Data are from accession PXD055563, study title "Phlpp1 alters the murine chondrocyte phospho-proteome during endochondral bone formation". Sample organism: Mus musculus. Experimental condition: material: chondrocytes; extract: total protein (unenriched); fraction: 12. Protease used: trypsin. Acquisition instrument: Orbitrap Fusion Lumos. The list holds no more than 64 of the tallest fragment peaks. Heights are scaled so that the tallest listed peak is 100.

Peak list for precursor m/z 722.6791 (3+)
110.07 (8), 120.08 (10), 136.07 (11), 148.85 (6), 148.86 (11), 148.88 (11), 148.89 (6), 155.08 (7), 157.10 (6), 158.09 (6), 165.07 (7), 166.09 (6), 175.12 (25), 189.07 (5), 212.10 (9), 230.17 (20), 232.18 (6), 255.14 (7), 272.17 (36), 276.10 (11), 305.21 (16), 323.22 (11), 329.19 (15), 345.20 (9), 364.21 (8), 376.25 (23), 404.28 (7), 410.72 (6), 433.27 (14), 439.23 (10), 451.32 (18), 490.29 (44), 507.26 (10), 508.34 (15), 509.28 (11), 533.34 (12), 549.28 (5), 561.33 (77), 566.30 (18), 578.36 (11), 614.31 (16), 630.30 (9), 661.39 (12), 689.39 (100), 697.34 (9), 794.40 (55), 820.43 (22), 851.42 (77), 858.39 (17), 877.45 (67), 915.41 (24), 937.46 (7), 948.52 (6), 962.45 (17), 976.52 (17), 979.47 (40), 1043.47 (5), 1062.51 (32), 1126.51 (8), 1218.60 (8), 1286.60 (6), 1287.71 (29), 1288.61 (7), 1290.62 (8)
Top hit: (+304.21)-AGGAQMGVM(+15.99)QGPM(+15.99)GPMGPR
Confidence: moderate
Could also be: (+304.21)-AGGAQMGVM(+15.99)QGPMGPM(+15.99)GPR, very weak
Observed mass: 2165.015 Da
Assignments for the first candidate: y1 175.12 | y2 272.17 | y3 329.19 | y6 614.31 | y8 858.39 | y9 915.41 | y10 1043.47 | b1 376.25 | b2 433.27 | b3 490.29 | b4 561.33 | b5 689.39 | b6 820.43 | b7 877.45 | b8 976.52 | y1-NH3 158.09 | y2-NH3 255.14 | y7-CH4SO 697.34 | y8-CH4SO 794.40 | y9-CH4SO 851.42 | y10-CH4SO 979.47 | y11-CH4SO 1126.51 | b11-H2O 1290.62 | a4 533.34 | a5 661.39 | a8 948.52 | GP internal 155.08 | GV internal 157.10 | MG internal 189.07 | M(+15.99)Q internal 276.10 | whole tag 305.21